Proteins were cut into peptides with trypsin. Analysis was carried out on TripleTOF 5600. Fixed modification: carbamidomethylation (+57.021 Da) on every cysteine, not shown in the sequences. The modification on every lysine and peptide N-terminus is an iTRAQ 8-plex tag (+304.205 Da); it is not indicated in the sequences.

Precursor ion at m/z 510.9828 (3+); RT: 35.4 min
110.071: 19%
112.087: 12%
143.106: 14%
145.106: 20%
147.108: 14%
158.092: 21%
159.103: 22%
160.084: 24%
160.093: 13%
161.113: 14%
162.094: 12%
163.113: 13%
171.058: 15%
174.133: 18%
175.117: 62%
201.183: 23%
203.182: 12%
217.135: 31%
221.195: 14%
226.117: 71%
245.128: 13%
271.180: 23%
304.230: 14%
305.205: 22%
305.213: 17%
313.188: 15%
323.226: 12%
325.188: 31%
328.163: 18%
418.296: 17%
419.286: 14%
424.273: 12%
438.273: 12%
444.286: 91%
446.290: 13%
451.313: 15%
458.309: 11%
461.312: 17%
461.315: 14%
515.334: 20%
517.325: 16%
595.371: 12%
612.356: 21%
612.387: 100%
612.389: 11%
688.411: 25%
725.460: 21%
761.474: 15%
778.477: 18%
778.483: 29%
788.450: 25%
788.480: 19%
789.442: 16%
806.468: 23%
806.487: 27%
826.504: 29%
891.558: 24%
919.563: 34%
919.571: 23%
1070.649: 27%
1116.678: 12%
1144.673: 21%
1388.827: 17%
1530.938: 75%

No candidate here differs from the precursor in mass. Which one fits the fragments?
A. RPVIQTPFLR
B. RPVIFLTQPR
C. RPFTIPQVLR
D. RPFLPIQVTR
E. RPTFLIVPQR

(C)

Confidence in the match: 99%
Peaks accounted for:
175.117  y1
515.334  y4
612.387  y5
725.460  y6
826.504  y7
1070.649  y9
461.315  b1
806.487  b4
919.563  b5
1144.673  b7
158.092  y1-NH3
271.180  y2-NH3
688.411  b3-NH3
788.480  b4-H2O
789.442  b4-NH3
778.483  a4
1116.678  a7
1530.938  precursor
325.188  internal-PQV
438.273  internal-IPQV
112.087  immonium R-NH3
305.213  cleaved tag